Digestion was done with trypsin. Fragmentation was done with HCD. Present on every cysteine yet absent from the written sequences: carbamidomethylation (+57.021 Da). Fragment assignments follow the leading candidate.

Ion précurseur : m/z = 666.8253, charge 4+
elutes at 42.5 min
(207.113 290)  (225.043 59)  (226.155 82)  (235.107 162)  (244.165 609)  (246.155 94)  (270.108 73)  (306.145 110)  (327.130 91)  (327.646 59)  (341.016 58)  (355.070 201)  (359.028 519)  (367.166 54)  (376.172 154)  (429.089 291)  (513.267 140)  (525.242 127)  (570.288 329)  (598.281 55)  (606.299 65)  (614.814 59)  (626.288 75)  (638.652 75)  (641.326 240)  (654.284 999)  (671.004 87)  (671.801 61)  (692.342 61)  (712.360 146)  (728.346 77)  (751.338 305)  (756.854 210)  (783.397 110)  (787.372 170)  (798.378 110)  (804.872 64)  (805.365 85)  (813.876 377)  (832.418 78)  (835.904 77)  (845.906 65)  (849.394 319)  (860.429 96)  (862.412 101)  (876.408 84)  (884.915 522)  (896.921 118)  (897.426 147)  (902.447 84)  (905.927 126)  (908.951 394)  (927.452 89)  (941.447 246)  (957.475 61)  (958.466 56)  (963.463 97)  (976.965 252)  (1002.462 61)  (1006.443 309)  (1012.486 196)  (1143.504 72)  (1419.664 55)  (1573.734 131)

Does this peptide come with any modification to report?
Yes, record cyclisation to pyroglutamate on the N-terminus.

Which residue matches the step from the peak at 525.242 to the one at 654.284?
The spacing comes out at 129.042. That corresponds to glutamate (E), residue mass 129.043.

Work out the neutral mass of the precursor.
Evaluating 4 × (m/z − 1.00728) gives 2663.272 Da.

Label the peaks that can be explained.
* 226.155 = y2-H2O+
* 244.165 = y2+
* 270.108 = internal-PGD
* 327.130 = internal-GPGD
* 327.646 = b5++
* 367.166 = b6-H2O++
* 376.172 = b6++
* 513.267 = y5+
* 525.242 = b4+
* 570.288 = y6+
* 606.299 = y19+++
* 626.288 = a5+
* 638.652 = y20+++
* 641.326 = y7+
* 654.284 = b5+
* 671.004 = y21+++
* 692.342 = b12++
* 712.360 = y8+
* 751.338 = b6+
* 783.397 = y9+
* 798.378 = b14++
* 860.429 = y18++
* 862.412 = b15++
* 896.921 = b16-H2O++
* 897.426 = b16-H2O++ iso1
* 905.927 = b16++
* 908.951 = y19++
* 941.447 = b17++
* 957.475 = y20++
* 976.965 = b18++
* 1002.462 = b9+
* 1012.486 = b19++

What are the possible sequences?
- [Gln->pyro-Glu]-QRQEEPPPGPQRPDQSAAAAGPGDPK (prob. 99%)